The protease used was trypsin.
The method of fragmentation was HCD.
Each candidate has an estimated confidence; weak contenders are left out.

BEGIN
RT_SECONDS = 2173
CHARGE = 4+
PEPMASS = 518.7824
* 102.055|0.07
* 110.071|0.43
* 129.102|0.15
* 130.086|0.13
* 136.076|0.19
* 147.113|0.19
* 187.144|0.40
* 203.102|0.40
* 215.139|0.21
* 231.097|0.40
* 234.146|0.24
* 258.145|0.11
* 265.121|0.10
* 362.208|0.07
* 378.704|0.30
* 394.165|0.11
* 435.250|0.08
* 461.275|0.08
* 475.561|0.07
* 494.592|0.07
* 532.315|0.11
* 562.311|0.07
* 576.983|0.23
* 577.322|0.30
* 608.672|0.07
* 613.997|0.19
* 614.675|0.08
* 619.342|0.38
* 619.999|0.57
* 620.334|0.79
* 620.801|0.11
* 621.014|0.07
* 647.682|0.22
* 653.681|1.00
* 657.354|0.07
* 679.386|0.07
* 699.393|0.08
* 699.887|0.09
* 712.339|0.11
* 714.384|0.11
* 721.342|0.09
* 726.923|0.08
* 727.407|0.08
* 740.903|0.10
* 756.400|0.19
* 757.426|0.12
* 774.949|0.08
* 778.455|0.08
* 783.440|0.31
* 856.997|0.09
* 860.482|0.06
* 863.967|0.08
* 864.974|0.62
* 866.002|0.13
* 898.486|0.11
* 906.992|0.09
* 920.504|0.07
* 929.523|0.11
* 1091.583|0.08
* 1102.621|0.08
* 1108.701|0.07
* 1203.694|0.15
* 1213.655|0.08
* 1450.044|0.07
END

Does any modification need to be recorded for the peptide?
No reportable modification.

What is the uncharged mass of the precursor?
Applying (m/z − 1.00728) × 4 yields 2071.100 Da.

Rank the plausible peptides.
  ITEYLERVQALHSAVQSK (very strong, 99%)

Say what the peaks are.
y1 at 147.113; y2 at 234.146; y3 at 362.208; y4 at 461.275; y5 at 532.315; y6 at 619.342; y7 at 756.400; y7^2 at 378.704; y8^2 at 435.250; y14^2 at 783.440; y15^2 at 864.974; y15^3 at 576.983; y16^3 at 619.999; y17^3 at 653.681; b2 at 215.139; b5 at 620.334; b12^2 at 727.407; y1-18 at 129.102; y1-17 at 130.086; y5-17^2 at 258.145; y16-18^2 at 920.504; a2 at 187.144; int TE-28 at 203.102; int TE at 231.097; int TEY at 394.165; E immonium at 102.055; H immonium at 110.071; Y immonium at 136.076; y15^3+i at 577.322